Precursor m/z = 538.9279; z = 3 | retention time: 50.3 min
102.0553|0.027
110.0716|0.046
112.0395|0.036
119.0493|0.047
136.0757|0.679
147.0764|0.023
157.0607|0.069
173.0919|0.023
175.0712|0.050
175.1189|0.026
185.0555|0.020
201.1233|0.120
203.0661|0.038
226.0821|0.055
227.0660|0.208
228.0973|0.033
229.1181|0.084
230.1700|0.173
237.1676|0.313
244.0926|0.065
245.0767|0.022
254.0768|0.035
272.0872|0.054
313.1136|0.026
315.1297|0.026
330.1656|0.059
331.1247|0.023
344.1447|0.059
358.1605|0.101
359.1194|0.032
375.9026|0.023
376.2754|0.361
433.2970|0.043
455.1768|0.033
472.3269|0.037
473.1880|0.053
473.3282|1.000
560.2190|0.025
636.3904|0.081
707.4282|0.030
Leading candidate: (+42.01)-SDLDSSSSSAYPK(+229.16)
Match confidence: very strong
Backbone bonds with an ion: 8 of 12; Measured neutral mass: 1613.762 Da; Residues the ladder does not order: S1-D2
Interpreted peaks: {"y2": 473.3282, "Imm-Y": 136.0757, "y1": 376.2754, "y2^2+": 237.1676, "b2-18": 227.0660, "cleaved tag": 230.1700, "int(DL-28)": 201.1233, "b3": 358.1605, "int(DL)": 229.1181, "y3": 636.3904, "int(SS-18)": 157.0607, "int(DLD)": 344.1447, "a3": 330.1656, "b4": 473.1880, "int(SS)": 175.0712, "int(DS)": 203.0661, "b4-18": 455.1768, "y4": 707.4282, "a1": 102.0553, "b5": 560.2190, "int(SS-28)": 147.0764, "b2": 245.0767, "int(DS-18)": 185.0555}

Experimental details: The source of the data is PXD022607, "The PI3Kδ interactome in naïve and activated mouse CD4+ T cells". This one is from Mus musculus. The sample: material: CD4+ T cell blasts; extract: streptavidin affinity purification; mixed: p110δ-AviTag vs control pull-down, unstimulated vs TCR-stimulated. The peptides result from digestion with trypsin. Fragmentation: HCD; instrument: Q Exactive Plus.